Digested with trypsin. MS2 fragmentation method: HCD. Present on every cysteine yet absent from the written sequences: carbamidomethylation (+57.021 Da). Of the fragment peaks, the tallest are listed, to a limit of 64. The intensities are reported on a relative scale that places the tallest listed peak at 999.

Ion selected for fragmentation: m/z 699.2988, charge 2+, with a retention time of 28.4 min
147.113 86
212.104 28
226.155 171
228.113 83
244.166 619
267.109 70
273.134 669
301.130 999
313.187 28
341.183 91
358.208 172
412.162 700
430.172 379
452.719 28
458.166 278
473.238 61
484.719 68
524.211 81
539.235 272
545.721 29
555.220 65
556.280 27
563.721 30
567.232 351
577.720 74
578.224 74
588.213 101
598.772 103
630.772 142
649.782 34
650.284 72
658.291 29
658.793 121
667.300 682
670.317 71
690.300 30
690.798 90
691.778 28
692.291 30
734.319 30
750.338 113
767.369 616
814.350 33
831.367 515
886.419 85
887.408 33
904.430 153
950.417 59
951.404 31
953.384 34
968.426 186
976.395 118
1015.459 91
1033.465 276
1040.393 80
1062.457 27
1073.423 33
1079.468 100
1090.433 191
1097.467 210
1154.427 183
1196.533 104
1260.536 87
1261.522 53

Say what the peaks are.
y1 +K (147.113); y2 +P (244.166); y3 +N (358.208); y4 +D (473.238); y6 +NM(+15.99) (734.319); y7 +P (831.367); y8 +H (968.426); y8++ (484.719); y9 +E (1097.467); y10 +Y (1260.536); y10++ (630.772); b2 +HY (301.130); b3 +E (430.172); b4 +H (567.232); b8 (1040.393); b9 +N (1154.427); b9++ (577.720); y2-H2O (226.155); y3-NH3 (341.183); y6-CH4SO (670.317); y7-CH4SO (767.369); y8-CH4SO (904.430); y8-H2O (950.417); y8-NH3 (951.404); y8-CH4SO++ (452.719); y9-CH4SO (1033.465); y9-H2O (1079.468); y10-CH4SO (1196.533); y10-CH4SO++ (598.772); b3-H2O (412.162); b8-CH4SO (976.395); b9-CH4SO (1090.433); a2 (273.134); a4 (539.235); prec-CH4SO++ (667.300); prec-H2O++ (690.300); internal PN (212.104); internal EH (267.109); b9++ M+1 (578.224)

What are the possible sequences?
- HYEHPNM(+15.99)DNPK [confident]

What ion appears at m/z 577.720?
m/z 577.720 represents b9++, namely the first 9 residues (HYEHPNMDN), charge 2+.

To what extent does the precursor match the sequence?
The error is 0.0 ppm, given a calculated m/z of 699.2988.

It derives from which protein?
2-oxoadipate dioxygenase/decarboxylase (B9G79_07120, A0A1Z3N7B6, Bdellovibrio bacteriovorus), residues 82 to 92.

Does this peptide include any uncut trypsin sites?
No, none.